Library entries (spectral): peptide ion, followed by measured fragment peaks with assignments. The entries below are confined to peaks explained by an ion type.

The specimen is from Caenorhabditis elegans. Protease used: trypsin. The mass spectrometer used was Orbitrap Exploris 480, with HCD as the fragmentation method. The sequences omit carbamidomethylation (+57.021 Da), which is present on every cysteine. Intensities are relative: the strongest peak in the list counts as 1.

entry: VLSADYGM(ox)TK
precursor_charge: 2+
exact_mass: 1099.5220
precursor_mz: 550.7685
moz: [185.164, 888.370, 136.075, 824.375, 213.159, 129.102, 615.276, 147.112, 801.341, 452.217, 130.086, 1001.459, 737.345, 274.102, 666.305]
ab: [1.000, 0.847, 0.579, 0.556, 0.434, 0.371, 0.215, 0.157, 0.133, 0.110, 0.096, 0.083, 0.066, 0.065, 0.059]
ion: ["a2", "y8", "Imm-Y", "y8-CH4SO", "b2", "y1-H2O", "y5", "y1", "y7", "y4", "y1-NH3", "y9", "y7-CH4SO", "int. SAD", "y6-CH4SO"]
P(correct): 99%

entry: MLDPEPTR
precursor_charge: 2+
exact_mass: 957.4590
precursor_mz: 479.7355
moz: [599.311, 217.136, 714.337, 373.217, 245.130, 300.160, 175.118, 360.156, 827.422, 185.091, 356.193, 502.259, 357.672, 227.102, 213.086, 581.302, 199.107]
ab: [1.000, 0.653, 0.239, 0.204, 0.140, 0.126, 0.107, 0.098, 0.054, 0.047, 0.038, 0.038, 0.033, 0.030, 0.021, 0.019, 0.019]
ion: ["y5", "a2", "y6", "y3", "b2", "y5^2", "y1", "b3", "y7", "int. DP-CO", "y3-NH3", "y4", "y6^2", "int. PE", "int. DP", "y5-H2O", "int. PT"]
P(correct): 99%

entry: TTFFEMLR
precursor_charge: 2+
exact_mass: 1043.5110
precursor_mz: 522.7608
moz: [842.417, 120.080, 695.352, 548.283, 175.107, 203.102, 175.120, 185.091, 221.126, 419.242, 332.160, 267.148, 249.121, 295.141]
ab: [1.000, 0.915, 0.854, 0.559, 0.402, 0.307, 0.190, 0.186, 0.166, 0.165, 0.142, 0.107, 0.075, 0.072]
ion: ["y6", "Imm-F", "y5", "y4", "a2", "b2", "y1", "b2-H2O", "int. TF-CO", "y3", "b3-H2O", "int. FF-CO", "int. TF", "int. FF"]
P(correct): 99%